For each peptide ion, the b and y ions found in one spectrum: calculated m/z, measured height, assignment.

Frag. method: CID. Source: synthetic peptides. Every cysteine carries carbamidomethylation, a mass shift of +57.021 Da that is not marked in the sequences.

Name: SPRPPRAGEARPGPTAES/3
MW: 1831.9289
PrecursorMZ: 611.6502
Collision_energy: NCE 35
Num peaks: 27
306.130 20 y3
341.193 40 b3
346.204 100 b6²⁺
410.233 30 b8²⁺
438.246 20 b4
474.754 170 b9²⁺
504.230 80 y5
507.746 10 y10²⁺
510.273 110 b10²⁺
536.257 30 y11²⁺
561.251 40 y6
571.775 70 y12²⁺
588.323 90 b11²⁺
649.826 40 y13²⁺
658.304 120 y7
665.360 10 b13²⁺
698.352 30 y14²⁺
746.879 999 y15²⁺
762.437 40 b7
764.411 30 b15²⁺
799.929 20 b16²⁺
814.405 20 y8
819.458 10 b8
864.450 20 b17²⁺
885.442 140 y9
1071.506 20 y11
1142.544 60 y12

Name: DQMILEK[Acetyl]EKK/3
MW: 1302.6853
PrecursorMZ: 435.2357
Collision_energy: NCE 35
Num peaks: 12
244.093 130 b2
275.208 30 y2
287.682 20 y4²⁺
352.203 20 y5²⁺
375.133 20 b3
404.250 100 y3
408.745 150 y6²⁺
465.287 210 y7²⁺
488.217 10 b4
515.250 10 b8²⁺
530.807 999 y8²⁺
594.836 40 y9²⁺

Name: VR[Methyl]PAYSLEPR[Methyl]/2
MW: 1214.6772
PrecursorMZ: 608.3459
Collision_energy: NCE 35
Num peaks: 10
189.135 40 y1
270.192 30 b2
286.187 559 y2
473.753 40 y8²⁺
615.346 10 y5
778.409 20 y6
801.462 30 b7
930.504 999 b8
946.499 200 y8
1027.557 20 b9

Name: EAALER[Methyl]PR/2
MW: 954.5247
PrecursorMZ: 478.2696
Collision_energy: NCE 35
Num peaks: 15
175.119 70 y1
201.087 50 b2
272.172 270 y2
286.169 140 y4²⁺
342.687 110 b6²⁺
378.230 170 y6²⁺
385.208 60 b4
391.214 20 b7²⁺
413.748 999 y7²⁺
442.288 390 y3
514.251 80 b5
571.331 90 y4
684.415 140 y5
755.452 40 y6
781.420 90 b7

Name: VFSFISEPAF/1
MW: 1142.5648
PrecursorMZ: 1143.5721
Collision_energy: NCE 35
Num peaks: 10
334.176 40 y3
463.219 60 y4
481.245 10 b4
550.251 70 y5
594.329 110 b5
663.335 110 y6
810.403 999 y7
897.435 40 y8
907.456 50 b8
978.493 230 b9

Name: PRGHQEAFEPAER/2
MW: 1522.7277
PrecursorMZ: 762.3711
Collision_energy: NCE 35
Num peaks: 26
254.161 60 b2
311.183 10 b3
448.242 30 b4
472.251 879 y4
526.749 40 b9²⁺
575.275 20 b10²⁺
576.300 40 b5
601.294 30 y5
607.283 40 y10²⁺
610.794 40 b11²⁺
635.794 20 y11²⁺
675.315 40 b12²⁺
705.343 270 b6
713.845 90 y12²⁺
748.362 70 y6
776.380 20 b7
819.400 280 y7
923.448 80 b8
948.442 80 y8
1052.491 999 b9
1076.501 60 y9
1149.544 10 b10
1213.560 30 y10
1220.581 30 b11
1270.581 210 y11
1349.623 260 b12

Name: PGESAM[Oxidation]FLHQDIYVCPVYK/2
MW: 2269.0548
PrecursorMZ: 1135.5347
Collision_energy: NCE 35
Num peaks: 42
371.156 38 b4
409.245 38 y3
442.193 38 b5
506.297 864 y4
578.789 38 y9²⁺
589.229 58 b6
615.266 58 b11²⁺
642.818 38 y10²⁺
666.328 864 y5
671.808 173 b12²⁺
711.348 58 y11²⁺
736.297 96 b7
753.340 77 b13²⁺
765.396 307 y6
802.874 38 b14²⁺
849.381 307 b8
882.890 135 b15²⁺
914.942 19 y14²⁺
928.460 615 y7
931.416 154 b16²⁺
950.460 115 y15²⁺
980.950 96 b17²⁺
986.440 500 b9
993.976 365 y16²⁺
1041.544 711 y8
1058.498 135 y17²⁺
1062.482 192 b18²⁺
1087.008 115 y18²⁺
1114.499 365 b10
1156.571 365 y9
1229.526 442 b11
1284.629 577 y10
1342.610 365 b12
1421.688 999 y11
1505.673 307 b13
1534.772 307 y12
1604.741 845 b14
1681.841 154 y13
1764.772 423 b15
1828.876 38 y14
1960.893 58 b17
1986.945 19 y16

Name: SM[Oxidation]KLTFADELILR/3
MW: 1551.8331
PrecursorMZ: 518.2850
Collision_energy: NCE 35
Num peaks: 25
175.119 148 y1
235.075 37 b2
288.203 407 y2
289.154 74 b5²⁺
363.170 148 b3
379.724 148 y6²⁺
398.207 222 b7²⁺
401.287 999 y3
415.243 74 y7²⁺
455.721 407 b8²⁺
476.254 148 b4
488.777 111 y8²⁺
514.371 370 y4
576.784 370 b10²⁺
577.301 333 b5
633.326 185 b11²⁺
643.414 259 y5
659.890 222 y11²⁺
689.868 111 b12²⁺
724.370 111 b6
758.441 370 y6
795.407 185 b7
829.478 74 y7
910.434 74 b8
1039.476 74 b9

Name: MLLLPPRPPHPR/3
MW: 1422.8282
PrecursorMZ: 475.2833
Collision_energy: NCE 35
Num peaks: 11
175.119 10 y1
245.132 130 b2
272.172 20 y2
358.216 240 b3
380.222 30 y6²⁺
428.749 30 y7²⁺
459.783 20 b8²⁺
533.817 380 y9²⁺
590.359 999 y10²⁺
603.336 110 y5
646.901 130 y11²⁺

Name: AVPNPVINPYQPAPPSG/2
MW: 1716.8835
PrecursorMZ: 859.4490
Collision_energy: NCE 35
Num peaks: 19
260.124 20 y3
357.177 679 y4
382.208 10 b4
428.214 20 y5
525.267 300 y6
578.330 50 b6
653.325 140 y7
691.414 649 b7
805.457 529 b8
816.389 60 y8
902.509 10 b9
913.441 739 y9
1027.484 819 y10
1065.573 80 b10
1140.568 50 y11
1193.631 380 b11
1336.690 50 y13
1361.721 999 b13
1450.733 30 y14

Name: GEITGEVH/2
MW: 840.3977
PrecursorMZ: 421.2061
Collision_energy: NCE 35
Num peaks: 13
156.077 20 y1
187.071 340 b2
255.145 50 y2
300.155 360 b3
328.174 440 y6²⁺
384.188 80 y3
401.203 370 b4
441.209 569 y4
458.225 30 b5
542.257 999 y5
587.267 30 b6
655.341 699 y6
686.336 20 b7